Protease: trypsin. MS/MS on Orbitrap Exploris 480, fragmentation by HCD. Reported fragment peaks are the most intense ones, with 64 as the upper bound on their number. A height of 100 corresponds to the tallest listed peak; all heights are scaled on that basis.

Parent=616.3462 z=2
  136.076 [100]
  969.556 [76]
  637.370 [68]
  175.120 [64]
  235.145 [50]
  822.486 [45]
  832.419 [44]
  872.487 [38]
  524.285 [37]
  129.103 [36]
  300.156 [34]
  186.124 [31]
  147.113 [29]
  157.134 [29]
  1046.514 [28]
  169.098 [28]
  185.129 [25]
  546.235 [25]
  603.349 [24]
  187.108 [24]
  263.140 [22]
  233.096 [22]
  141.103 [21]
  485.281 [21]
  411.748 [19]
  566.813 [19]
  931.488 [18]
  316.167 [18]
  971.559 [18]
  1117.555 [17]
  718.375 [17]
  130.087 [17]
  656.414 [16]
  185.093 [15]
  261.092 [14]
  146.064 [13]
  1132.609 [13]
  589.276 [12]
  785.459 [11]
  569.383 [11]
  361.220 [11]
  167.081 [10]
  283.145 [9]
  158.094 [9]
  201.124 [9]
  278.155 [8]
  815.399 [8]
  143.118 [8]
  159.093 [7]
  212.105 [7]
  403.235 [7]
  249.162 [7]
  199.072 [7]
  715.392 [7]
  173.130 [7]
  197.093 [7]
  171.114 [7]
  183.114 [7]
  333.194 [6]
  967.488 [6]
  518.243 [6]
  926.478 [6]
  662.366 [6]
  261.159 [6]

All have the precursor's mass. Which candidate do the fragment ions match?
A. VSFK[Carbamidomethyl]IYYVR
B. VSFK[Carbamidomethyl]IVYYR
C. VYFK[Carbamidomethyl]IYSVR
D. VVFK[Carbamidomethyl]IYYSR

Choose C, VYFK[Carbamidomethyl]IYSVR.

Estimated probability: 90%
Annotated peaks: imm. Y 136.076, y7 969.556, y5 637.370, y1 175.120, a2 235.145, y6 822.486, y4 524.285, int SV-H2O 169.098, int SV 187.108, b2 263.140, y7 2+ 485.281, y6 2+ 411.748, y8 2+ 566.813, y8 1132.609, y3 361.220, y1-NH3 158.094, y6-NH3 2+ 403.235, int FK[Carbamidomethyl] 333.194